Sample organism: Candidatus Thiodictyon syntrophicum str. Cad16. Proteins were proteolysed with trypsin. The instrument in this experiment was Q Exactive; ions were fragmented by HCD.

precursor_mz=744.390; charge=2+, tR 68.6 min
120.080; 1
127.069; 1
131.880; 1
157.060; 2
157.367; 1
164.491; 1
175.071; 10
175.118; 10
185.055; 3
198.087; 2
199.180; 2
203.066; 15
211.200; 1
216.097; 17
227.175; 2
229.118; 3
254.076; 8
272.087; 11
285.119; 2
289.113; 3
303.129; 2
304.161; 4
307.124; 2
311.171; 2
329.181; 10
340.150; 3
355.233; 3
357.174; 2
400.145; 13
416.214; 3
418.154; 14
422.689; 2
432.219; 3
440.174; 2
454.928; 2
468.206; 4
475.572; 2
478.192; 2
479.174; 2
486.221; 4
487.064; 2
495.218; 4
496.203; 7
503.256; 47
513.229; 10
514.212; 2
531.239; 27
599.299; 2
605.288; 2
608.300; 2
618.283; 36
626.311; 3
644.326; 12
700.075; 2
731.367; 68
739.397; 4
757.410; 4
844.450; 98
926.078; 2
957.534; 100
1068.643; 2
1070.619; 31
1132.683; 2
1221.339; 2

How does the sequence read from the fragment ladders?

Neutral precursor mass: 1486.765 Da, from m/z 744.390 at charge 2+.

The y ladder begins at 19.018 (water plus a proton) and is read from the C-terminus:
y1 175.118: +156.100 = R
y2 304.161: +129.043 = E
y3 432.219: +128.058 = Q
y4 503.256: +71.037 = A
y5 618.283: +115.027 = D
y6 731.367: +113.084 = L/I
y7 844.450: +113.083 = L/I
y8 957.534: +113.084 = L/I
y9 1070.619: +113.085 = L/I
MH+ - last y ion: 417.15 = unidentified residues

b series, reading in from the N-terminus, initial value a proton (1.007):
b2 203.066: +202.059 = a gap consistent with A + M, or C + V, or D + S
b4 418.154: +215.088 = a gap consistent with N + T, or Q + S
b5 531.239: +113.085 = L/I
b6 644.326: +113.087 = L/I
b7 757.410: +113.084 = L/I

Sequence with mass gaps: (202.059 Da)(215.088 Da)LLLLDAQER. L stands for leucine or isoleucine, which have the same mass.

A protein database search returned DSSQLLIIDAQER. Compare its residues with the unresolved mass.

Gap 202.059 -> DS (202.059)
Gap 215.088 -> SQ (215.091)
The peptide's calculated mass is 1486.763 Da.

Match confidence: confident
Assignments:
175.07 → a2
175.12 → y1
185.06 → b2-H2O
198.09 → internal SQ-H2O
199.18 → internal LL-CO
203.07 → b2
216.10 → internal SQ
227.18 → internal LL
229.12 → internal ID
272.09 → b3-H2O
285.12 → internal SSQ-H2O
303.13 → internal SSQ
304.16 → y2
311.17 → internal SQL-H2O
329.18 → internal SQL
355.23 → internal QLL
400.15 → b4-H2O
416.21 → internal SSQL
418.15 → b4
432.22 → y3
503.26 → y4
513.23 → b5-H2O
514.21 → b5-NH3
531.24 → b5
618.28 → y5
626.31 → b6-H2O
644.33 → b6
731.37 → y6
739.40 → b7-H2O
757.41 → b7
844.45 → y7
957.53 → y8
1070.62 → y9